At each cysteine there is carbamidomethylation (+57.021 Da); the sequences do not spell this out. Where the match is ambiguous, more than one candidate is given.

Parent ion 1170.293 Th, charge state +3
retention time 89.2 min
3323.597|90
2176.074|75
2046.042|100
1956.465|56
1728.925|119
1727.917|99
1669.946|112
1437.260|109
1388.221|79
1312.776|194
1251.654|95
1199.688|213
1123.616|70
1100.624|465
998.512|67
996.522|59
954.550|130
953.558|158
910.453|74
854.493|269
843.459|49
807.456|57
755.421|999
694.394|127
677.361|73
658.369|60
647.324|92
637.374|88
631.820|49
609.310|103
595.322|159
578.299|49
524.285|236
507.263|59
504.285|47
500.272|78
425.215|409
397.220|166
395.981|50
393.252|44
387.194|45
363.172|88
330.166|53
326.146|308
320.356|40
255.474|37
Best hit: VLPNNVVAVTDLVESCEGSNVLVFVVPHQFVK (confidence 0.90)
Elemental formula: C159H254N40O47S
Share of listed intensity explained: 65%
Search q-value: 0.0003
Order not fixed by the main ion series: V1-V6, V7-T10, D11-E14, S15-E17, G18-V21, H28-Q29, F30-K32
Fragment annotation:
326.15,int(PNN)
330.17,int(TDL)
393.25,y3+
425.22,int(PNNV)
504.29,y4-NH3+
524.29,int(PNNVV)
595.32,int(PNNVVA)
637.37,b6+
658.37,y5+
755.42,y6+
854.49,y7+
953.56,y8+
1100.62,y9+
1199.69,y10+
1251.65,y22++
1312.78,y11+
1669.95,y15+
2046.04,y18+

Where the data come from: The digest was prepared with trypsin. Tandem mass spectra were obtained by HCD.